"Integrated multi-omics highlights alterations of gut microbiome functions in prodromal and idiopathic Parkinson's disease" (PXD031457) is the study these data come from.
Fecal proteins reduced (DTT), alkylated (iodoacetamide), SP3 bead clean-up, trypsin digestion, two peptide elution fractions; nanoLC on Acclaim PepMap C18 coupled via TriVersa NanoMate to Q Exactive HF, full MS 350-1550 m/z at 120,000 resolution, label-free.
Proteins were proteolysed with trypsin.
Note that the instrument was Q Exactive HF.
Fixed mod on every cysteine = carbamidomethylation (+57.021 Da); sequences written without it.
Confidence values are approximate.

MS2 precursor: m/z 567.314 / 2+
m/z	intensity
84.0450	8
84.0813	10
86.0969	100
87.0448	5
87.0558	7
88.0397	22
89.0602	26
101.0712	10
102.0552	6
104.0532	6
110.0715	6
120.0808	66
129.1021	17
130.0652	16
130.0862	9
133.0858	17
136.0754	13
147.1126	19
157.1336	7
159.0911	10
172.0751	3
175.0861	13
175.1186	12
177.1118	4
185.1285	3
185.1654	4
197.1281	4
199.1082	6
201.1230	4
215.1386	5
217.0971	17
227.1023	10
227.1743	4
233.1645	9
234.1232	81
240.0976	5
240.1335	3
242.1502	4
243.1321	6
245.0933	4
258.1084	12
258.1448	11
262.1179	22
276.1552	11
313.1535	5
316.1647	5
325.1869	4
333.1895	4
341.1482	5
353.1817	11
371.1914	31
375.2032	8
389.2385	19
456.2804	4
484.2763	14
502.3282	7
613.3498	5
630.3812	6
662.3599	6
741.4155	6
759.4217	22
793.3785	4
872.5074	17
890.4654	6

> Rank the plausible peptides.
NFIEQIIEK
Confidence in the match: 99%

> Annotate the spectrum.
84.05 → imm E-H2O
84.08 → imm K-NH3
86.10 → imm L/I
87.06 → a1
101.07 → imm Q
102.06 → imm E
120.08 → imm F
129.10 → y1-H2O
130.09 → y1-NH3
147.11 → y1
215.14 → int. IE-CO
227.17 → int. II
234.12 → a2
240.10 → int. EQ-H2O
242.15 → int. QI
243.13 → int. IE
245.09 → b2-NH3
258.11 → int. EQ
258.14 → y2-H2O
262.12 → b2
276.16 → y2
353.18 → int. IEQ-H2O
371.19 → int. IEQ
375.20 → b3
389.24 → y3
484.28 → int. IEQI
502.33 → y4
613.35 → y5-NH3
630.38 → y5
741.42 → y6-H2O
759.42 → y6
872.51 → y7

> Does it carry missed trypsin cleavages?
No missed sites.